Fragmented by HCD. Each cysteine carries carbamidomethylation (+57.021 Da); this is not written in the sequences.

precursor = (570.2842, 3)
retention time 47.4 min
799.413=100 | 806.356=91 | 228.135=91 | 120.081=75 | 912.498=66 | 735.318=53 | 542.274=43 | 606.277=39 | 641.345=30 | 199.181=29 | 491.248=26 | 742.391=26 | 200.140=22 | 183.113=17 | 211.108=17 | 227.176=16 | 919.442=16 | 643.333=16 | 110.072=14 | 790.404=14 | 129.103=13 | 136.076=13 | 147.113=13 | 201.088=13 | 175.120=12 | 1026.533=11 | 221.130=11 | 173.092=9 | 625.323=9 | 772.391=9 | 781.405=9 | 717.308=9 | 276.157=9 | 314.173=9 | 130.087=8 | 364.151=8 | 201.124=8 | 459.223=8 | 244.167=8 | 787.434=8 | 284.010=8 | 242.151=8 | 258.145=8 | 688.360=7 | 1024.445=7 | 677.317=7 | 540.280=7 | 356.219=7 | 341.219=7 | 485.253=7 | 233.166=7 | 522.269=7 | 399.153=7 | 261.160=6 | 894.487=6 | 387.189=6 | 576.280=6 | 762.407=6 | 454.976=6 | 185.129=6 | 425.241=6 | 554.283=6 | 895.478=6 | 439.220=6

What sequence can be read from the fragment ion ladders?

With m/z 570.2842 and charge 3+, the precursor has a neutral mass of 1707.831 Da.

Beginning at water plus a proton (19.018), read the y ions from the C-terminus:
y1 147.113: +128.095 = K
y2 276.157: +129.044 = E
y4 491.248: +215.091 = a gap that could be N + T, or Q + S
y5 606.277: +115.029 = D
y6 735.318: +129.041 = E
y7 806.356: +71.038 = A
y8 919.442: +113.086 = L/I
Last y ion to MH+: 789.40 = a stretch that the mass alone does not identify

b ions: N-terminus first, starting mass one proton (1.007):
b2 227.176: +226.169 = a gap consistent with L/I + L/I
b3 356.219: +129.043 = E
b? 643.333: +287.114 = a gap that could be T + W
b? 790.404: +147.071 = F

That gives <226.169>E<287.114>FLAED<215.091>EK; these steps do not settle the rest. L is written for L/I.

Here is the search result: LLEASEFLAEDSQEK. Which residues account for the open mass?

226.169 = LL (calculated 226.168)
287.114 = ASE (calculated 287.112)
215.091 = SQ (calculated 215.091)
The peptide's calculated mass is 1707.820 Da.

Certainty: near certain, 99%
Interpreted peaks: 120.081 = Imm-F, 129.103 = y1-H2O, 130.087 = y1-NH3, 147.113 = y1, 199.181 = a2, 227.176 = b2, 258.145 = y2-H2O, 276.157 = y2, 314.173 = int. LEA, 356.219 = b3, 364.151 = int. SEF, 387.189 = y3-NH3, 491.248 = y4, 606.277 = y5, 625.323 = b6-H2O, 643.333 = b6, 677.317 = y12++, 717.308 = y6-H2O, 735.318 = y6, 762.407 = a7, 772.391 = b7-H2O, 790.404 = b7, 806.356 = y7, 919.442 = y8